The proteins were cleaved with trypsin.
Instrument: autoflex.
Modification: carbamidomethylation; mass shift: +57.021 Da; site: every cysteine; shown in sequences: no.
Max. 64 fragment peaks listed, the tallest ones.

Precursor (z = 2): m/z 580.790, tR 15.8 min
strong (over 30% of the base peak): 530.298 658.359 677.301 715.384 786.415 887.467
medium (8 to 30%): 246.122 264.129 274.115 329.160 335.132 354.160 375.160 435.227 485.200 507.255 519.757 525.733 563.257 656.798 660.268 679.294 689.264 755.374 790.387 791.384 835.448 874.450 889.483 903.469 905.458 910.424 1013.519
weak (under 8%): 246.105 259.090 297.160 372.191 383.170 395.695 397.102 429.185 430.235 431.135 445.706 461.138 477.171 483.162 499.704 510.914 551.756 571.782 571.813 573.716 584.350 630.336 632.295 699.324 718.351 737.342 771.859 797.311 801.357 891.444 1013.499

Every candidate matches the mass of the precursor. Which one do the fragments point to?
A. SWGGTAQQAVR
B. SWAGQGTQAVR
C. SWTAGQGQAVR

C
For the b and y ions, the match counts are 2 for A, 2 for B and 7 for C.

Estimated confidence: 0.99
Peak labels:
530.30: y5
658.36: y6
715.38: y7
786.42: y8
887.47: y9
274.12: b2
375.16: b3
435.23: y9-H2O 2+
246.12: a2
571.78: precursor-H2O 2+